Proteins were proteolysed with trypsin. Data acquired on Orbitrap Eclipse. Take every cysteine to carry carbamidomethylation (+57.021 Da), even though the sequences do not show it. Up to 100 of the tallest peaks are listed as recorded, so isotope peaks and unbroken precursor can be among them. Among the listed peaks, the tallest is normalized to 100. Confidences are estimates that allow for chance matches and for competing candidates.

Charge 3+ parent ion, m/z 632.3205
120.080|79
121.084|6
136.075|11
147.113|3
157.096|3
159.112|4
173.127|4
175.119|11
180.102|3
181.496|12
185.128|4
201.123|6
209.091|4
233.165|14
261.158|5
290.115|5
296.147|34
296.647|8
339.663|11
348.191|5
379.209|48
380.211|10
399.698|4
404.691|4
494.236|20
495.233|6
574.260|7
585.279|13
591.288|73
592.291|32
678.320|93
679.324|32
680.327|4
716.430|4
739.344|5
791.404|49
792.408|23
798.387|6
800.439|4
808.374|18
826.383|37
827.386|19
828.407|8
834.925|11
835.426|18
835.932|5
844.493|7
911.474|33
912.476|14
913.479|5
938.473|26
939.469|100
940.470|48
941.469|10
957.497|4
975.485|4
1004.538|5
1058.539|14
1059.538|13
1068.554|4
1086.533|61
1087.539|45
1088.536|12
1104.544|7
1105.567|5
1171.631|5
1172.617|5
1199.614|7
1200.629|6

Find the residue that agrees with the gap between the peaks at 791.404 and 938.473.
The gap amounts to 147.069; the matching residue is phenylalanine (F) at residue mass 147.068.

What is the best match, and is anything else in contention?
{"EPGYRPGSIFLSPDGFR": "99%"}

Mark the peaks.
ion	m/z
Imm-F	120.080
Imm-F isotope	121.084
Imm-Y	136.075
int SI-CO	173.127
y1	175.119
int SI	201.123
b2-H2O	209.091
int IF-CO	233.165
int IF	261.158
y5 2+	296.147
y5 2+ isotope	296.647
y6 2+	339.663
int SIF	348.191
y3	379.209
y3 isotope	380.211
y4	494.236
y5-NH3	574.260
b5-H2O	585.279
y5	591.288
y5 isotope	592.291
y6	678.320
y6 isotope	679.324
y6 2nd isotope	680.327
b7-H2O	739.344
y7	791.404
y7 isotope	792.408
b8-H2O	826.383
b8-H2O isotope	827.386
y15 2+	834.925
y15 2+ isotope	835.426
y15 2+ 2nd isotope	835.932
y8	938.473
b9-H2O	939.469
b9-H2O isotope	940.470
b9-H2O 2nd isotope	941.469
b10-H2O	1086.533
b10-H2O isotope	1087.539
b10-H2O 2nd isotope	1088.536
b10	1104.544
b11-H2O	1199.614

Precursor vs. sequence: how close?
With a calculated m/z of 632.3197, the error comes to +1.2 ppm.